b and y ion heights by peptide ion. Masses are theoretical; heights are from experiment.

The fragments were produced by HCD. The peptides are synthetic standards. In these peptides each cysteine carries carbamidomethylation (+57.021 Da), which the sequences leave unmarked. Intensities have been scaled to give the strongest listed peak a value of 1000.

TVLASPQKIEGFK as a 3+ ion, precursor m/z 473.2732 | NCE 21
201.123;210 (b2)
314.207;10 (b3)
473.771;60 (y8(2+))
517.287;60 (y9(2+))
552.806;110 (y10(2+))
609.348;1000 (y11(2+))
658.882;30 (y12(2+))

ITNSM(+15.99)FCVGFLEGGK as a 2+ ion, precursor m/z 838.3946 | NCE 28
147.113;120 (y1)
204.134;110 (y2)
215.139;230 (b2)
261.156;560 (y3)
329.182;50 (b3)
390.198;420 (y4)
416.214;100 (b4)
503.282;380 (y5)
563.249;70 (b5)
630.791;70 (y11(2+))
650.351;180 (y6)
674.307;100 (y12(2+))
707.372;1000 (y7)
710.318;40 (b6)
731.329;100 (y13(2+))
781.853;120 (y14(2+))
870.348;20 (b7)
966.471;570 (y9)
969.417;30 (b8)
1026.438;10 (b9)
1113.540;660 (y10)
1173.507;30 (b10)
1260.575;190 (y11)
1286.591;10 (b11)
1347.607;240 (y12)
1415.633;20 (b12)
1461.650;140 (y13)
1562.698;30 (y14)

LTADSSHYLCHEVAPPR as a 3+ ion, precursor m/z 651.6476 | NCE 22
215.139;667 (b2)
643.285;667 (b11(2+))
707.806;667 (b12(2+))
869.902;1000 (y15(2+))

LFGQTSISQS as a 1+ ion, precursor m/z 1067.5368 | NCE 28
234.108;355 (y2)
261.160;711 (b2)
318.181;200 (b3)
321.140;578 (y3)
446.240;889 (b4)
521.257;378 (y5)
547.287;933 (b5)
622.304;533 (y6)
634.320;1000 (b6)
747.404;822 (b7)
750.363;111 (y7)
807.384;333 (y8)
834.436;333 (b8)
954.453;89 (y9)
962.494;333 (b9)

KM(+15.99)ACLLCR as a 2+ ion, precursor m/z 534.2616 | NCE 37
175.119;140 (y1)
276.138;43 (b2)
335.150;97 (y2)
448.234;140 (y3)
561.318;172 (y4)
620.289;21 (b5)
721.348;312 (y5)
733.374;21 (b6)
792.385;1000 (y6)
939.421;161 (y7)

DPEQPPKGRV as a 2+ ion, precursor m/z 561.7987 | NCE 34
213.087;130 (b2)
278.682;10 (y5(2+))
327.208;140 (y6(2+))
331.209;40 (y3)
342.130;260 (b3)
391.238;40 (y7(2+))
455.759;40 (y8(2+))
459.304;10 (y4)
470.188;220 (b4)
503.259;20 (b9(2+))
504.285;710 (y9(2+))
556.357;130 (y5)
567.241;20 (b5)
653.409;1000 (y6)
781.468;100 (y7)
910.510;40 (y8)

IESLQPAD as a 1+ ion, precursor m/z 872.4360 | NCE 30
205.082;280 (y2)
243.134;450 (b2)
302.135;1000 (y3)
330.166;770 (b3)
430.193;120 (y4)
443.250;200 (b4)
571.309;330 (b5)

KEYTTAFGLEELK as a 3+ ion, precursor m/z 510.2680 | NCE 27
147.113;50 (y1)
258.145;20 (b2)
260.197;100 (y2)
316.187;50 (y5(2+))
344.697;30 (y6(2+))
389.239;60 (y3)
418.232;300 (y7(2+))
421.208;40 (b3)
449.719;10 (b8(2+))
518.282;290 (y4)
522.256;40 (b4)
623.304;160 (b5)
631.366;200 (y5)
688.388;1000 (y6)
694.341;700 (b6)
835.456;390 (y7)
841.409;40 (b7)
898.430;80 (b8)
906.493;60 (y8)

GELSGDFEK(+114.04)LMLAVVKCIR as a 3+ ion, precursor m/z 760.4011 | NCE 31
175.119;60 (y1)
187.071;380 (b2)
300.155;180 (b3)
338.202;20 (y5(2+))
387.187;100 (b4)
387.736;80 (y6(2+))
423.255;70 (y7(2+))
448.234;110 (y3)
479.797;70 (y8(2+))
545.317;50 (y9(2+))
559.236;20 (b6)
576.329;160 (y4)
601.859;50 (y10(2+))
675.397;260 (y5)
722.928;130 (y11(2+))
753.369;30 (b13(2+))
774.465;210 (y6)
787.449;140 (y12(2+))
835.347;30 (b8)
845.503;260 (y7)
860.984;200 (y13(2+))
918.497;170 (y14(2+))
947.008;630 (y15(2+))
958.587;170 (y8)
990.524;1000 (y16(2+))
1047.066;270 (y17(2+))
1077.485;30 (b9)
1089.627;130 (y9)
1190.569;60 (b10)
1202.711;60 (y10)
1321.609;40 (b11)

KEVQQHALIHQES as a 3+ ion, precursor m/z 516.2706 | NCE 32
106.050;443 (y1)
235.092;102 (y2)
243.140;34 (b4(2+))
258.145;68 (b2)
363.151;227 (y3)
375.698;579 (b6(2+))
411.217;534 (b7(2+))
467.759;341 (b8(2+))
485.272;57 (b4)
500.210;454 (y4)
524.301;227 (b9(2+))
592.830;1000 (b10(2+))
595.799;80 (y10(2+))
613.330;261 (b5)
645.333;375 (y11(2+))
656.860;171 (b11(2+))
709.855;557 (y12(2+))
726.378;273 (y6)
750.389;57 (b6)
797.415;330 (y7)
821.426;57 (b7)
934.474;182 (y8)
1047.595;318 (b9)